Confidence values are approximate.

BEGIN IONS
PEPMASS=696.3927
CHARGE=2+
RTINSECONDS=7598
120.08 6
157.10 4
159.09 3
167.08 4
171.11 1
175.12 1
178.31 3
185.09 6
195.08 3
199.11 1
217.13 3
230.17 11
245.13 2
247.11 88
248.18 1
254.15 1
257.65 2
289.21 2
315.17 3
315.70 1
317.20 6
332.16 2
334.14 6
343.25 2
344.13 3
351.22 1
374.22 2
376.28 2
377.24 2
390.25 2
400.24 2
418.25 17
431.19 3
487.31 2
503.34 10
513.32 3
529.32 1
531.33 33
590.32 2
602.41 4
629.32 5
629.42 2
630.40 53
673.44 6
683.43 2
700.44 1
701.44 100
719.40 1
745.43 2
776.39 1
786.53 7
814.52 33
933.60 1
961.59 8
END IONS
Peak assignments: 247.11 -> y2, 334.14 -> y3, 431.19 -> y4, 317.20 -> b1, 418.25 -> b2, 531.33 -> b3, 630.40 -> b4, 701.44 -> b5, 814.52 -> b6, 961.59 -> b7, 400.24 -> b2-H2O, 513.32 -> b3-H2O, 683.43 -> b5-H2O, 289.21 -> a1, 390.25 -> a2, 503.34 -> a3, 602.41 -> a4, 673.44 -> a5, 786.53 -> a6, 933.60 -> a7, 157.10 -> internal-PS-CO, 167.08 -> internal-PS-H2O, 171.11 -> internal-VA, 185.09 -> internal-PS, 217.13 -> internal-FP-CO, 245.13 -> internal-FP, 332.16 -> internal-FPS, 120.08 -> imm F, 230.17 -> intact tag
Call: (tmt)-STIVAIFPSPM - 99%
Precursor mass error: -1.8 ppm | Explained intensity: 90% | Backbone bonds with an ion: 9 of 10 | Neutral mass: 1390.771 Da | Termini: one end was not made by the enzyme | Stretches of unproven order: P10-M11

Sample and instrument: Taxonomy: Mus musculus. The proteins had been digested by trypsin. Instrument: Orbitrap Fusion Lumos; fragmentation: HCD.